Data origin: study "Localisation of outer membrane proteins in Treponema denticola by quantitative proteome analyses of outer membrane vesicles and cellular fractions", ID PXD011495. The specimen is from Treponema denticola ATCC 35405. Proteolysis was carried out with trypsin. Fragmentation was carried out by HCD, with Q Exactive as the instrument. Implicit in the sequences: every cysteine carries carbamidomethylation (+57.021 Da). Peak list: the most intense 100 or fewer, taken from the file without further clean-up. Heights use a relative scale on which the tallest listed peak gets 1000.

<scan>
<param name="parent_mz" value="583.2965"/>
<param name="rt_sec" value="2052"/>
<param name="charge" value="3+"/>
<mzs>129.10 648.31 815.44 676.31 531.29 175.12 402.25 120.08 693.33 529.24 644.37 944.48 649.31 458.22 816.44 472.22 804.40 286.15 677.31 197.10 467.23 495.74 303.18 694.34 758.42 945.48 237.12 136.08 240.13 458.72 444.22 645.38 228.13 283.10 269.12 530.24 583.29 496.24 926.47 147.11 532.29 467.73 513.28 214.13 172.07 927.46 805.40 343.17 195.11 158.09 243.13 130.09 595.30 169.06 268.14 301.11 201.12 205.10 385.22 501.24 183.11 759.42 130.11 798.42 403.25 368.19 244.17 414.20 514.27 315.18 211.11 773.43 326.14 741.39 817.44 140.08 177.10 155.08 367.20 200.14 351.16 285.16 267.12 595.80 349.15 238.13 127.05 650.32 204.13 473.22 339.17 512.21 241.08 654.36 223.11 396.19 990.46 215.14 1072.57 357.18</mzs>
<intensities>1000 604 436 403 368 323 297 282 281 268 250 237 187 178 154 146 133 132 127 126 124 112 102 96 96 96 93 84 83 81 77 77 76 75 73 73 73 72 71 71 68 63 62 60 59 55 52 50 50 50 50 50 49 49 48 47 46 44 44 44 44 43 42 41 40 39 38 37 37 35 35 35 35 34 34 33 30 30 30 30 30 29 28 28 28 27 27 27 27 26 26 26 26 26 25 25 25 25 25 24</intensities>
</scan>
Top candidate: GREEGFKEGNLEVQR (99%)
Modifications: none
Chemical formula: C73H118N24O26
Error: +1.6 ppm
Share of listed intensity explained: 72%
Cleavages seen: 13 of 14
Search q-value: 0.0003
Ions assigned: imm(F) at 120.08, y1-NH3 at 158.09, internal GN at 172.07, y1 at 175.12, internal GF-CO at 177.10, b2-NH3 at 197.10, internal NL-CO at 200.14, internal GF at 205.10, b2 at 214.13, internal LE-CO at 215.14, internal NL at 228.13, internal LE at 243.13, internal EGN-H2O at 283.10, internal GNL at 285.16, y2-NH3 at 286.15, internal EGN at 301.11, y2 at 303.18, a3 at 315.18, b3-NH3 at 326.14, internal NLE-H2O at 339.17, b3 at 343.17, internal NLE at 357.18, y3-NH3 at 385.22, y3 at 402.25, y3 M+1 at 403.25, internal EGNL at 414.20, a4 at 444.22, b8-H2O++ at 458.22, b8-H2O++ M+1 at 458.72, b8++ at 467.23, b8++ M+1 at 467.73, b4 at 472.22, b4 M+1 at 473.22, b9++ at 495.74, b9++ M+1 at 496.24, a5 at 501.24, b5-NH3 at 512.21, y4-H2O at 513.28, b5 at 529.24, b5 M+1 at 530.24, y4 at 531.29, y4 M+1 at 532.29, y5 at 644.37, y5 M+1 at 645.38, a6 at 648.31, a6 M+1 at 649.31, a6 M+2 at 650.32, b6 at 676.31, b6 M+1 at 677.31, y6-NH3 at 741.39, y6 at 758.42, y6 M+1 at 759.42, y7-NH3 at 798.42, b7 at 804.40, b7 M+1 at 805.40, y7 at 815.44, y7 M+1 at 816.44, y7 M+2 at 817.44, y8-H2O at 926.47, y8-NH3 at 927.46, y8 at 944.48, y8 M+1 at 945.48, b9 at 990.46, y9 at 1072.57